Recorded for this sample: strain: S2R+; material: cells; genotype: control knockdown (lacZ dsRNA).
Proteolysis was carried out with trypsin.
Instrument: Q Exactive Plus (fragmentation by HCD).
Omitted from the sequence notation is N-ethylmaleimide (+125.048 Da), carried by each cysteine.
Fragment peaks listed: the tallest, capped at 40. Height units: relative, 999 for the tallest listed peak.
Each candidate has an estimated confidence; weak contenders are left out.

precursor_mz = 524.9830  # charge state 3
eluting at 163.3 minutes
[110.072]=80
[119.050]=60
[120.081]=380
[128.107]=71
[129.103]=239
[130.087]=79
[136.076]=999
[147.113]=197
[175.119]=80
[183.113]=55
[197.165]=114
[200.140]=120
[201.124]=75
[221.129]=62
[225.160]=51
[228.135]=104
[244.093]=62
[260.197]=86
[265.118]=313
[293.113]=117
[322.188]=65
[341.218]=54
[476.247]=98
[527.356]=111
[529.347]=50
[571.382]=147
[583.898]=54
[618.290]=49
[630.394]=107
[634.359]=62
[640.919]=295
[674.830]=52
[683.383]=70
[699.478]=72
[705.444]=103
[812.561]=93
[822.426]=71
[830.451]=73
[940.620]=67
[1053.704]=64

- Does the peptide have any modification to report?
  No, none.

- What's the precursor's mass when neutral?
  The m/z less the proton mass (1.00728), all multiplied by 3, is 1571.927 Da.

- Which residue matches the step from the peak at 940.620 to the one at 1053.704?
  Spacing 113.084 -> leucine or isoleucine (L/I), residue mass 113.084.

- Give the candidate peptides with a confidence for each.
  YENLLQLKPTILK (confident)

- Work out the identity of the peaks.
  129.103 y1-H2O; 130.087 y1-NH3; 136.076 immonium Y; 147.113 y1; 200.140 NL-CO internal; 228.135 NL internal; 244.093 EN internal; 260.197 y2; 265.118 a2; 293.113 b2; 341.218 NLL internal; 527.356 y9++; 571.382 y5; 583.898 y10++; 640.919 y11++; 699.478 y6; 705.444 y12++; 812.561 y7; 940.620 y8; 1053.704 y9

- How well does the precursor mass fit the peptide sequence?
  Calculated m/z: 524.9835; error: -1.0 ppm.

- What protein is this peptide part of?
  DNA repair protein RAD50 (rad50, Q9W252), residues 733 to 745 (other genes whose proteins hold it: 1).